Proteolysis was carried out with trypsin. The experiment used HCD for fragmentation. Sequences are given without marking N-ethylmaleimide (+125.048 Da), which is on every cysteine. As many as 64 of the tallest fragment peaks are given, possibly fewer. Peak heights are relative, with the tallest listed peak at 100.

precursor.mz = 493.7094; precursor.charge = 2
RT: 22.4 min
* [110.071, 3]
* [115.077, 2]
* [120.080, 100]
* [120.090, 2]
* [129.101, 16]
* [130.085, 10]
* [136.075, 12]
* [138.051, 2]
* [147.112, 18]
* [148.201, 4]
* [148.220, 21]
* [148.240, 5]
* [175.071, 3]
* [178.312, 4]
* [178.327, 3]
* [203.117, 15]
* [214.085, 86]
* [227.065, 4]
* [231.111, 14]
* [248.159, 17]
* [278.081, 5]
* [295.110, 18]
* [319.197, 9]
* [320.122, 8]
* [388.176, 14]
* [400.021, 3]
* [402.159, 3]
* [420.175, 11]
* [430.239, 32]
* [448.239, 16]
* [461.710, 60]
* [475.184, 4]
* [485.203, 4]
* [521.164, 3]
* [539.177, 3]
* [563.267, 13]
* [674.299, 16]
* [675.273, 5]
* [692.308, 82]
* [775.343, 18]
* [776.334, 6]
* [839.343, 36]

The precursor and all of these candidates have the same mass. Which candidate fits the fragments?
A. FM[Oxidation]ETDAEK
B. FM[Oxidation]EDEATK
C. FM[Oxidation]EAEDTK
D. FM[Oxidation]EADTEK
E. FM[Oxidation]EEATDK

Candidate B: FM[Oxidation]EDEATK.

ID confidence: very strong
Annotation:
147.112  y1
248.159  y2
319.197  y3
448.239  y4
563.267  y5
692.308  y6
839.343  y7
420.175  y7++
295.110  b2
539.177  b4
129.101  y1-H2O
130.085  y1-NH3
674.299  y6-H2O
775.343  y7-CH4SO
388.176  y7-CH4SO++
231.111  b2-CH4SO
475.184  b4-CH4SO
521.164  b4-H2O
461.710  prec-CH4SO++
120.080  F immonium